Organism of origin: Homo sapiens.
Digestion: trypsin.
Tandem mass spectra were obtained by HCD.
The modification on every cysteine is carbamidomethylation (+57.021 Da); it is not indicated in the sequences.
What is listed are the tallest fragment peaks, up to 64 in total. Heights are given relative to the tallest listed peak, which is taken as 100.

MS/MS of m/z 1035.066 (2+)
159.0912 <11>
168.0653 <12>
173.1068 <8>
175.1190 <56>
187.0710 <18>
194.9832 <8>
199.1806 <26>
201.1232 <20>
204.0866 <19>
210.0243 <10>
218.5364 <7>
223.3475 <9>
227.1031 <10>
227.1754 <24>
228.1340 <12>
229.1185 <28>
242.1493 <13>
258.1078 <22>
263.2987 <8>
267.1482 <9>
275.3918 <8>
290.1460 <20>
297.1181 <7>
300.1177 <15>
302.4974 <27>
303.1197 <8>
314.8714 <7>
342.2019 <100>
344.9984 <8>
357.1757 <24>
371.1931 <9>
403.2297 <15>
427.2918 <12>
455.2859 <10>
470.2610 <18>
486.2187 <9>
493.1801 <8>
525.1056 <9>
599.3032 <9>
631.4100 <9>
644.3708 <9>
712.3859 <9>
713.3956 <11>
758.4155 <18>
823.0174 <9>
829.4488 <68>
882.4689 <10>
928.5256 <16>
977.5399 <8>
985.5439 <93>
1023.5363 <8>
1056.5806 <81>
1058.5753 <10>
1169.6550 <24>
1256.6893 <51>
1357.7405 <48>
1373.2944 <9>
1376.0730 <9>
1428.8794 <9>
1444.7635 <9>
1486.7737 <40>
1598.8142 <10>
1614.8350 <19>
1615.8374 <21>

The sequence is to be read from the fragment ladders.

The precursor's neutral mass is 2068.117 Da, given m/z 1035.066 and charge 2+.

y series, reading in from the C-terminus, initial value water plus a proton (19.018):
y1 175.1190: +156.1012 = R
y2 290.1460: +115.0270 = D
y3 403.2297: +113.0837 = L/I
y5 644.3708: +241.1411 = a gap that may be L/I + Q (this step gives no order)
y6 758.4155: +114.0447 = N
y7 829.4488: +71.0333 = A
y8 928.5256: +99.0768 = V
y9 985.5439: +57.0183 = G
y10 1056.5806: +71.0367 = A
y11 1169.6550: +113.0744 = L/I
y12 1256.6893: +87.0343 = S
y13 1357.7405: +101.0512 = T
y14 1486.7737: +129.0332 = E
y15 1614.8350: +128.0613 = Q
What remains between the final y ion and the whole peptide (MH+)? 454.29 = a gap, left open

b ladder as read from the N-terminus, with a proton (1.007) as the base:
b2 227.1754: +226.1681 = perhaps L/I + L/I
b3 342.2019: +115.0265 = D
b4 455.2859: +113.0840 = L/I
b6 712.3859: +257.1000 = a gap that may be A + W, or C(+57.02) + P, or E + Q (this step gives no order)

That gives [gap 226.1681]DLQETSLAGVAN[gap 241.1411]LDR; these steps do not settle the rest. Any L could be I.

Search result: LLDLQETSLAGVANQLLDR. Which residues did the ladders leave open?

226.1681 Da is LL, whose residues add up to 226.168.
241.1411 Da is QL, whose residues add up to 241.143.
Its calculated mass is 2068.116 Da, and the precursor gives 2068.117.

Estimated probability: 0.99
Peak annotations: 342.20 is b3+ | 985.54 is y9+ | 1056.58 is y10+ | 829.45 is y7+ | 175.12 is y1+ | 1256.69 is y12+ | 1357.74 is y13+ | 1486.77 is y14+ | 229.12 is int(LD) | 199.18 is a2+ | 357.18 is int(DLQ) | 227.18 is b2+ | 1169.66 is y11+ | 258.11 is int(QE) | 1615.84 is y15+ isotope | 290.15 is y2+ | 201.12 is int(SL) | 1614.84 is y15+ | 470.26 is int(LDLQ) | 758.42 is y6+ | 928.53 is y8+ | 403.23 is y3+ | 242.15 is int(LQ) | 427.29 is a4+ | 228.13 is int(AGV) | 455.29 is b4+ | 644.37 is y5+ | 486.22 is int(DLQE) | 712.39 is b6+ | 371.19 is int(LQE)